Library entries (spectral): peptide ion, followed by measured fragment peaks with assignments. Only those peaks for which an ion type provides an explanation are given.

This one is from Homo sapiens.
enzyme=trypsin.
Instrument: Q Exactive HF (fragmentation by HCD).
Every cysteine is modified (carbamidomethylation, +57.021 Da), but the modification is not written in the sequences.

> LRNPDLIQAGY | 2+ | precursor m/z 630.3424
136.076   100.0 "immonium Y"
182.081   60.0 "y1"
239.102   41.7 "y2"
420.187   12.1 "y4-H2O"
596.314   36.3 "b5"
709.399   62.9 "b6"
794.490   19.5 "a7"
822.482   59.1 "b7"
950.541   34.9 "b8"
993.586   11.7 "a9"
1021.574   12.7 "b9"
Match confidence: 0.99